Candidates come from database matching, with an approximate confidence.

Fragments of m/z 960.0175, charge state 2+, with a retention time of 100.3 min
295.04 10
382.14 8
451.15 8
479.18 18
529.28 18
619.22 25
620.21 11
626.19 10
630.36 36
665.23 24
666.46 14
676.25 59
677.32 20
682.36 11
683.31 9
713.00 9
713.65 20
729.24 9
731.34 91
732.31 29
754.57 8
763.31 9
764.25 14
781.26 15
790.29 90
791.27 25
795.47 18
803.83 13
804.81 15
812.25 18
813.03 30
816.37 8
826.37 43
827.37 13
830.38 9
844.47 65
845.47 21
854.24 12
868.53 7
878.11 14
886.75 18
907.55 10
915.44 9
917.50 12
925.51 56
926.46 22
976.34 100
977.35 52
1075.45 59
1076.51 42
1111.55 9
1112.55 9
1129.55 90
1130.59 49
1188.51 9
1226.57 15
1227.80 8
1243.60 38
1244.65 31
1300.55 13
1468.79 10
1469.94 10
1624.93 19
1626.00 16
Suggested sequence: VITTSKTIVWNGPAGVFE 0.99
Modifications: none; Calculated monoisotopic mass: 1918.0200 Da; Precursor mass error: +0.2 ppm; Backbone bonds with an ion: 10 of 17; Protein: Phosphoglycerate kinase (pgk1, O60101); Stretches of unproven order: V1-K6, P13-A14, F17-E18
Labelled peaks:
295.04 10 y2
382.14 8 unassigned
451.15 8 y4
479.18 18 unassigned
529.28 18 unassigned
619.22 25 y6
620.21 11 y6 iso1
626.19 10 unassigned
630.36 36 b6
665.23 24 unassigned
666.46 14 unassigned
676.25 59 y7
677.32 20 y7 iso1
682.36 11 unassigned
683.31 9 unassigned
713.00 9 unassigned
713.65 20 unassigned
729.24 9 unassigned
731.34 91 b7
732.31 29 b7 iso1
754.57 8 b15-H2O(2+)
763.31 9 b15(2+)
764.25 14 unassigned
781.26 15 unassigned
790.29 90 y8
791.27 25 y8 iso1
795.47 18 unassigned
803.83 13 y15(2+) or b16-H2O(2+)
804.81 15 unassigned
812.25 18 unassigned
813.03 30 b16(2+)
816.37 8 a8
826.37 43 b8-H2O
827.37 13 unassigned
830.38 9 unassigned
844.47 65 b8
845.47 21 b8 iso1
854.24 12 unassigned
868.53 7 unassigned
878.11 14 unassigned
886.75 18 unassigned
907.55 10 unassigned
915.44 9 unassigned
917.50 12 unassigned
925.51 56 b9-H2O
926.46 22 unassigned
976.34 100 y9
977.35 52 y9 iso1
1075.45 59 y10
1076.51 42 y10 iso1
1111.55 9 b10-H2O
1112.55 9 unassigned
1129.55 90 b10
1130.59 49 b10 iso1
1188.51 9 y11
1226.57 15 b11-NH3
1227.80 8 unassigned
1243.60 38 b11
1244.65 31 b11 iso1
1300.55 13 b12
1468.79 10 b14
1469.94 10 b14 iso1
1624.93 19 b16
1626.00 16 b16 iso1

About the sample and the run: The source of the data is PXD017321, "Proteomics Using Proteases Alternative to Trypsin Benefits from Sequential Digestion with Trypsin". Sample organism: Schizosaccharomyces pombe OY26. Sample details: strain: oy26; material: whole cell lysate; extract: in-gel digest with GluC. The peptides come from proteins digested with Glu-C. The instrument was LTQ Orbitrap Elite, and the fragmentation method was CID. Fragments were measured at unit resolution, so match them within 0.5 m/z.